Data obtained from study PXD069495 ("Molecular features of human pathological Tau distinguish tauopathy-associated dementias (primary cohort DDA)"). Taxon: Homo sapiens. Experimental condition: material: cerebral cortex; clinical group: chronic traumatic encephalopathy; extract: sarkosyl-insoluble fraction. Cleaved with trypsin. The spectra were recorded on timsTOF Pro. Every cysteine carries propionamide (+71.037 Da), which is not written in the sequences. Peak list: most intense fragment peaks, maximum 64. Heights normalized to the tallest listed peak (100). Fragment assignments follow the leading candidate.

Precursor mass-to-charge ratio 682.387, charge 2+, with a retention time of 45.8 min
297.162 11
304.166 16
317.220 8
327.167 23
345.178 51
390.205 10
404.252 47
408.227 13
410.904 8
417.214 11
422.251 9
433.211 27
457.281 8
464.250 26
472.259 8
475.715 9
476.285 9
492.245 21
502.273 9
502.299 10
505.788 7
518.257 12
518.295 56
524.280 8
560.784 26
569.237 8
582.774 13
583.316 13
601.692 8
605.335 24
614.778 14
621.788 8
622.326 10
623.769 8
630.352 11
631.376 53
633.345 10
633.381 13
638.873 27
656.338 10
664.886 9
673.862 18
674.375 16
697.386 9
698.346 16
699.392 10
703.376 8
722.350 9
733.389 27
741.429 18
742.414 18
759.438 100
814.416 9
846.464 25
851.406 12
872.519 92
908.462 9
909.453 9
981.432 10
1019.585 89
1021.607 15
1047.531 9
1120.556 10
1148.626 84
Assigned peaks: y3 (317.220), y4 (404.252), y5 (518.295), y6 (631.376), y7 (759.438), y8 (872.519), y9 (1019.585), y10 (1148.626), y11^2 (638.873), b3 (345.178), b4 (492.245), b5 (605.335), b6 (733.389), b7 (846.464), b9 (1047.531), b9^2 (524.280), y7-H2O (741.429), y7-NH3 (742.414), y11-NH3^2 (630.352), b3-H2O (327.167), a4 (464.250), precursor-NH3^2 (673.862), int EFL (390.205)
Proposed peptides:
  SKEFLQINSLGK, probability 0.99
Modifications: none; Formula: C61H102N16O19; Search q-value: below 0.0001